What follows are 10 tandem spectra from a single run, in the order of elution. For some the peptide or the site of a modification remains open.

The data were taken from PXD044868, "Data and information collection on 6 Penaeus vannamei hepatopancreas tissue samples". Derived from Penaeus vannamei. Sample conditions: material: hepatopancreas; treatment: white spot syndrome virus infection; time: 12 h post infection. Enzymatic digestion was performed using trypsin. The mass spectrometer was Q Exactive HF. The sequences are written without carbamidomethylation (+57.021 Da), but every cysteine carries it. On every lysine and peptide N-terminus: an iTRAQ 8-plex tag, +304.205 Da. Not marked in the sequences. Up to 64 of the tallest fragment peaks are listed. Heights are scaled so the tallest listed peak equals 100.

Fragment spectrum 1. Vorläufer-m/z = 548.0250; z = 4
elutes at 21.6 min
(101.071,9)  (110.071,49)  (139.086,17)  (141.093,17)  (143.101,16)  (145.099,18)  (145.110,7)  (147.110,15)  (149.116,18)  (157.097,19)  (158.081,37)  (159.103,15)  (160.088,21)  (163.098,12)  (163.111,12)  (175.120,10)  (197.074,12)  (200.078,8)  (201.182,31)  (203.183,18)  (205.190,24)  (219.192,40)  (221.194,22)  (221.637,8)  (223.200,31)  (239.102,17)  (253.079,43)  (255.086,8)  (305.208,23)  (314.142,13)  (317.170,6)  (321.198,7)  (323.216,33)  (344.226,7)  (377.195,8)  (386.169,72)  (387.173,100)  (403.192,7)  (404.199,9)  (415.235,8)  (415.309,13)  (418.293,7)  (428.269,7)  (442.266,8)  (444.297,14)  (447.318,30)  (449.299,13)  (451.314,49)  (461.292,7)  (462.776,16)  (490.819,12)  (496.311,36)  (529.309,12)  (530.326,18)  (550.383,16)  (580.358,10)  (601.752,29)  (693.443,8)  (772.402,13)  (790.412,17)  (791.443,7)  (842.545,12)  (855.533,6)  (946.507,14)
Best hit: HSCEGPDDMPAHVK as its M+1 isotope
Conf.: favoured, 75%
Competing matches: none found
Observed mass: 2188.071 Da (M+1 peak)
Peak identities:
110.071 → imm H
221.637 → b1^2
305.208 → tag ion
344.226 → y3^2
428.269 → y5^2
442.266 → b1
451.314 → y1
529.309 → b2
550.383 → y2
601.752 → b8^2
855.533 → y5

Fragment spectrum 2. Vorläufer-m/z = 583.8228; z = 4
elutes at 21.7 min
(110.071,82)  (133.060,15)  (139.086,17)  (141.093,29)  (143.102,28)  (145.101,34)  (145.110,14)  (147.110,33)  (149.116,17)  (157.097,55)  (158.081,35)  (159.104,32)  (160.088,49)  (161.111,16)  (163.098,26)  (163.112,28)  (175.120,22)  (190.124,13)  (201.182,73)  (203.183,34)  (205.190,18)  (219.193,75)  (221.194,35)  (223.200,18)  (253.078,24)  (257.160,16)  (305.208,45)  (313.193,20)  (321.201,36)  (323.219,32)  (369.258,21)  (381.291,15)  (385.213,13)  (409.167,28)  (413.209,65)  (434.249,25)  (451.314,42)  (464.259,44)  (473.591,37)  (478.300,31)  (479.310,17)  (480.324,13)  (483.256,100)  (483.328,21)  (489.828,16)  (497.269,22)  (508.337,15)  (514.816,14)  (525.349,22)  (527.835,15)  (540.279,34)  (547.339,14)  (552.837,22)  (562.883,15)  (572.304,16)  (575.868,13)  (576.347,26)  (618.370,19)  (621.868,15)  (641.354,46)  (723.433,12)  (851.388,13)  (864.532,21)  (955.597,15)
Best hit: EIAPCEHHVPGPRPK
Conf.: uncertain, 60%
Competing matches: none found
Observed mass: 2331.262 Da
Peak identities:
110.071 → imm H
305.208 → tag ion
434.249 → b1
451.314 → y1
478.300 → y6^2
527.835 → y7^2
547.339 → b2
572.304 → y12^3
618.370 → b3
955.597 → y6

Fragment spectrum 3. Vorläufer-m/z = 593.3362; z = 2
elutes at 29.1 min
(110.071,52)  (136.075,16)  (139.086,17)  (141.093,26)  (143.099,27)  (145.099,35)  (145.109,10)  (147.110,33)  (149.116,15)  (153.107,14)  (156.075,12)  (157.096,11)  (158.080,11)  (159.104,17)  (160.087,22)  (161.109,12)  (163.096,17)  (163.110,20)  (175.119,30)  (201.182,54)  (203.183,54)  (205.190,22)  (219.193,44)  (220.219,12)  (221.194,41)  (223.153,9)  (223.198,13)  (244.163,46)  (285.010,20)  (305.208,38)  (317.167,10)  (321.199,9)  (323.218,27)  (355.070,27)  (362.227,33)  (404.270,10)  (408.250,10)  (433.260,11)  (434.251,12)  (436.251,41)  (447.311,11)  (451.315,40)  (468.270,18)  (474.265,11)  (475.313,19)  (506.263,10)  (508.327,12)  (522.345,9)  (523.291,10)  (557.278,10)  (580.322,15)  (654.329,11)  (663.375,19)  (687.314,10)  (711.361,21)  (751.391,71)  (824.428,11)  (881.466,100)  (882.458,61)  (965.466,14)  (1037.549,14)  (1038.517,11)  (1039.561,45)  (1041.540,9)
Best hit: GIMGPPGPR
Conf.: favoured, 75%
Competing matches: none found
Observed mass: 1184.658 Da
Peak identities:
175.119 → y1
305.208 → tag ion
362.227 → b1
447.311 → a2
475.313 → b2
506.263 → y5-NH3
523.291 → y5
580.322 → y6
663.375 → b4
711.361 → y7
824.428 → y8

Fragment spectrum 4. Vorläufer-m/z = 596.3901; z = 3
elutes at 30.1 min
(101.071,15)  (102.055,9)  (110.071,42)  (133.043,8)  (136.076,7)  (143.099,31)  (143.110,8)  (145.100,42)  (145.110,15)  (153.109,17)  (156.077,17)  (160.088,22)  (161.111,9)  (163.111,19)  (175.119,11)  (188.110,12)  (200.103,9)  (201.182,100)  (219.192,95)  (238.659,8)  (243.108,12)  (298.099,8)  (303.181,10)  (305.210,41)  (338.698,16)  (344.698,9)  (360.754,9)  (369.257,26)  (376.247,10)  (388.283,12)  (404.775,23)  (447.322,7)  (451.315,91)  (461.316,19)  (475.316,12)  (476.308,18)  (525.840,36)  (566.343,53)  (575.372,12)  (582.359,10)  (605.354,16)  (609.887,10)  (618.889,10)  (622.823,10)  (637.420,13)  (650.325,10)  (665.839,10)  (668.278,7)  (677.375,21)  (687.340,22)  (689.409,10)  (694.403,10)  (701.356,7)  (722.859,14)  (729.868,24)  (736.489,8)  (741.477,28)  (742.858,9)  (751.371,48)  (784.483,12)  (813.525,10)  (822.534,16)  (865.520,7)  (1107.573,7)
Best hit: KALEVSVK as its M+1 isotope
Conf.: secure, 99%
Competing matches: none found
Molecular formula: C60[13C]21H144N19[15N]3O21 | Observed mass: 1786.148 Da (M+1 peak)
Peak identities:
102.055 → imm E
305.210 → tag ion
369.257 → b1^2
404.775 → b2^2
451.315 → y1
461.316 → b3^2
525.840 → b4^2
575.372 → b5^2
609.887 → b6-H2O^2
618.889 → b6^2
637.420 → y3
736.489 → y4
865.520 → y5

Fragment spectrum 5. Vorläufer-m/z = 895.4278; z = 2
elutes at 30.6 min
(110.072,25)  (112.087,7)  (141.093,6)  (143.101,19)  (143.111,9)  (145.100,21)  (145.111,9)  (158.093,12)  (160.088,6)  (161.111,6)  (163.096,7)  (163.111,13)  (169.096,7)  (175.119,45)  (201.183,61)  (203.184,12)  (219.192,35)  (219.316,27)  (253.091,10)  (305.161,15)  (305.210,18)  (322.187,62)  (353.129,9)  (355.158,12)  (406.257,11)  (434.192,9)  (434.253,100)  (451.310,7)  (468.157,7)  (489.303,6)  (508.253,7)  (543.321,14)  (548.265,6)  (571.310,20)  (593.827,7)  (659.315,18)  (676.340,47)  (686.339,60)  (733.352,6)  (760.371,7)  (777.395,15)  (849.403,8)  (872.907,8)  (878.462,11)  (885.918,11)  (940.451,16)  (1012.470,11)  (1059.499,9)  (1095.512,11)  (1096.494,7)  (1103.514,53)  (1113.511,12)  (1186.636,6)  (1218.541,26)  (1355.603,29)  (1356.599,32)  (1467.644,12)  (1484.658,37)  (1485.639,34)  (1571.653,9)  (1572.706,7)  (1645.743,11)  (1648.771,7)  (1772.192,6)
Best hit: EHDYYTPAGEFR as its M+1 isotope
Conf.: secure, 99%
Competing matches: none found
Molecular formula: C74[13C]7H113N20[15N]O25 | From protein: Dolichyl-diphosphooligosaccharide--protein glycosyltransferase subunit STT3A (C7M84_023176, A0A3R7QMB5) | Observed mass: 1788.841 Da (M+1 peak)
Peak identities:
110.072 → imm H
112.087 → imm R-NH3
158.093 → y1-NH3
169.096 → internal PA
175.119 → y1
253.091 → internal HD
305.161 → y2-NH3
305.210 → tag ion
322.187 → y2
355.158 → internal PAGE
406.257 → a1
434.253 → b1
508.253 → y4
543.321 → a2
571.310 → b2
659.315 → y6-NH3
676.340 → y6
686.339 → b3
760.371 → y7-NH3
777.395 → y7
849.403 → b4
885.918 → prec-H2O^2
940.451 → y8
1012.470 → b5
1095.512 → b6-H2O
1103.514 → y9
1113.511 → b6
1218.541 → y10
1355.603 → y11
1356.599 → y11 13C

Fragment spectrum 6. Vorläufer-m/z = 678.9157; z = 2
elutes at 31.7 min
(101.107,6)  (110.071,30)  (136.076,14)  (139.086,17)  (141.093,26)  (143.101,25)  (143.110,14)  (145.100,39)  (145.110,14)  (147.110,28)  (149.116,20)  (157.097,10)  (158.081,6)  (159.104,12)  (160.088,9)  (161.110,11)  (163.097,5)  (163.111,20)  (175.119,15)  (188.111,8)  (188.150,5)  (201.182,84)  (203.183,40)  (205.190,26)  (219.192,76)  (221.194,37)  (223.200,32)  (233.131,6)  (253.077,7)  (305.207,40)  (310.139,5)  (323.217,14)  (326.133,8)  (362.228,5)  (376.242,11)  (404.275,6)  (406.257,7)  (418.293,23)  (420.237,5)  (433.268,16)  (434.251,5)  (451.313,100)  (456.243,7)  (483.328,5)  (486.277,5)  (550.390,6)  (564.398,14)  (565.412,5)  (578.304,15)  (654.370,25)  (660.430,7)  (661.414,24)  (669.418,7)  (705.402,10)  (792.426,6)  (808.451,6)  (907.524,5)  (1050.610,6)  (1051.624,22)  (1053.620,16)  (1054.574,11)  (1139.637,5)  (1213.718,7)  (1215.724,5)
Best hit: TGDLTLK as its M+1 isotope
Conf.: uncertain, 50%
Competing matches: none found
Observed mass: 1355.817 Da (M+1 peak)
Peak identities:
305.207 → tag ion
406.257 → b1
451.313 → y1
564.398 → y2
578.304 → b3
669.418 → prec-H2O^2
792.426 → b5

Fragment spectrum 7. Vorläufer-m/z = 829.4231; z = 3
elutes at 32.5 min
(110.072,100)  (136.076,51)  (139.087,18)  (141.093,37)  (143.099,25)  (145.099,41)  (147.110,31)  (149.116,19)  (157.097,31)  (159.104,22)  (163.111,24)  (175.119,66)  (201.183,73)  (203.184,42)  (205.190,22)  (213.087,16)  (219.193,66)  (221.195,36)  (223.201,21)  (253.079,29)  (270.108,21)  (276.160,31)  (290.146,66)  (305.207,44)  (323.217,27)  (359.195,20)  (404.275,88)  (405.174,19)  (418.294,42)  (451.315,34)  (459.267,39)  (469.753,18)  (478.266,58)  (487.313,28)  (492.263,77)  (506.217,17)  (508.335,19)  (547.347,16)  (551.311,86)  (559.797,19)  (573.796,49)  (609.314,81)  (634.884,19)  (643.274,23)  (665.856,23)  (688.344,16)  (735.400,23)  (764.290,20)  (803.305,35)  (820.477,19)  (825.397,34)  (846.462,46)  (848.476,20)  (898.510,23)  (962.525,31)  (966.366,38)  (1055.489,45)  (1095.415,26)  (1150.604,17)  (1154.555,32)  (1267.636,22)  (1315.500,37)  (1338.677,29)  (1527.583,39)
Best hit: LEGQNHYALVTEHNDLGGGR as its M+2 isotope
Conf.: secure, 99%
Competing matches: none found
Molecular formula: C99[13C]7H166N33[15N]O35 | From protein: F-actin-capping protein subunit alpha (C7M84_018829, A0A3R7QCH9) | Observed mass: 2485.247 Da (M+2 peak)
Peak identities:
110.072 → imm H
136.076 → imm Y
175.119 → y1
418.294 → b1
459.267 → y5
492.263 → b6^2
573.796 → b7^2
609.314 → b8^2
665.856 → b9^2
688.344 → y7
825.397 → y8
846.462 → b5
1055.489 → y10
1154.555 → y11
1267.636 → y12
1338.677 → y13

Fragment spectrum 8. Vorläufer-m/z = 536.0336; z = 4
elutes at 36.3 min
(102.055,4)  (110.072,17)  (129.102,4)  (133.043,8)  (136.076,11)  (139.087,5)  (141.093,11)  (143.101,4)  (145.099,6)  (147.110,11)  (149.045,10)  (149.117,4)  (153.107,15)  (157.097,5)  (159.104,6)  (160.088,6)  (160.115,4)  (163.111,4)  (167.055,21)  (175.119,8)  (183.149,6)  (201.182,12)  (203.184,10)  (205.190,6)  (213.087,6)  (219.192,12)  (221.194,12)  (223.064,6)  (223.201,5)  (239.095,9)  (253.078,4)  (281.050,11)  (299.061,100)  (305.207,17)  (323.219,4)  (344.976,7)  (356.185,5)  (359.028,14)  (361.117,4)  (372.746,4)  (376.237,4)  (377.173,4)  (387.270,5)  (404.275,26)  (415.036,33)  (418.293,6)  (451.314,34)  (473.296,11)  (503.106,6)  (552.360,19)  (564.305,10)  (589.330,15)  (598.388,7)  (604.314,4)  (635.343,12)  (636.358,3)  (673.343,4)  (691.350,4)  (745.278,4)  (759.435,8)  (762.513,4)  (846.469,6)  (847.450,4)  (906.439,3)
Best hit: VCAPDCTGVDPLTK
Conf.: favoured, 80%
Competing matches: none found
Observed mass: 2140.105 Da
Peak identities:
133.043 → imm C(cam)
305.207 → tag ion
372.746 → y4-H2O^2
404.275 → b1
451.314 → y1
552.360 → y2
564.305 → b2
635.343 → b3

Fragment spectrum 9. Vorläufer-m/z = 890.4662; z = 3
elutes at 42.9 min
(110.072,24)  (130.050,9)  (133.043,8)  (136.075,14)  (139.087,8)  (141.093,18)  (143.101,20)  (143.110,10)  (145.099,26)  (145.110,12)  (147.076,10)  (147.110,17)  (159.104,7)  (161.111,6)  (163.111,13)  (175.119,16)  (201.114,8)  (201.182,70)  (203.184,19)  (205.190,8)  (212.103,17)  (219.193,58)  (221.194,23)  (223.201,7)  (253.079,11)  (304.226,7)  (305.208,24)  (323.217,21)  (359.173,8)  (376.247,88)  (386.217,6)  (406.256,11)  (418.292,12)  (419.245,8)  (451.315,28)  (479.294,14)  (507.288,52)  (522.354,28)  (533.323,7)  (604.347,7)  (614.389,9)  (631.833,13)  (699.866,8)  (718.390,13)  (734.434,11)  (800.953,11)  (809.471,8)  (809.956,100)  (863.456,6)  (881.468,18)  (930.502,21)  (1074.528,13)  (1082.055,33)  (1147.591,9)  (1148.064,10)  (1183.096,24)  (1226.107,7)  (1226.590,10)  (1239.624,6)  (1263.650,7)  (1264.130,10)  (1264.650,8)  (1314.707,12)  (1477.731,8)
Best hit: AMPNLGISFGN(deam)NEREPDAK
Conf.: uncertain, 50%
Competing matches: AMPNLGISFGNN(deam)EREPDAK - outside chance, 25%
Positional isomers that this scan does not fully resolve.
Observed mass: 2668.377 Da
Peak identities (top candidate):
376.247 → b1
451.315 → y1
479.294 → a2
507.288 → b2
522.354 → y2
604.347 → b3
631.833 → y8^2
718.390 → b4
734.434 → y4
1074.528 → b17^2
1082.055 → y17^2
1147.591 → y18^2

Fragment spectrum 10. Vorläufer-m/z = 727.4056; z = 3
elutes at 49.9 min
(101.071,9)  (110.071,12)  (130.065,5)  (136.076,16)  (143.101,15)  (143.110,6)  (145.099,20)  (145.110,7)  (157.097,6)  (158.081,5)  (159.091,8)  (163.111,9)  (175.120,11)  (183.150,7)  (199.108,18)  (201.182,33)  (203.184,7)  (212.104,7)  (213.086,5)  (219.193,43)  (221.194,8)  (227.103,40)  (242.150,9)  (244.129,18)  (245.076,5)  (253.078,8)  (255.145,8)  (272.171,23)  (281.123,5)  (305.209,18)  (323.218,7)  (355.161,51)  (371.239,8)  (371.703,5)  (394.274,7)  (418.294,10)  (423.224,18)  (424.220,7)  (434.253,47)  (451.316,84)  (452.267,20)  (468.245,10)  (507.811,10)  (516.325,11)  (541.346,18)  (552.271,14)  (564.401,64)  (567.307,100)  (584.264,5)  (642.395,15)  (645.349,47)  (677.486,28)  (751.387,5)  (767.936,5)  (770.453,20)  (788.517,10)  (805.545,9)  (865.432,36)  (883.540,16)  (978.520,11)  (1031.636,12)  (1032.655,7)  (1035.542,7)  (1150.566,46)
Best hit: EPNPPIDEVIQTGIVPR as its M+2 isotope
Conf.: secure, 99%
Competing matches: none found
Molecular formula: C90[13C]7H160N25[15N]O30 | From protein: non-specific serine/threonine protein kinase (C7M84_022126, A0A3R7PWA8) | Observed mass: 2179.195 Da (M+2 peak)
Peak identities:
101.071 → imm Q
175.120 → y1
255.145 → y2-NH3
272.171 → y2
371.239 → y3
434.253 → b1
541.346 → y5
642.395 → y6
645.349 → b3
770.453 → y7
883.540 → y8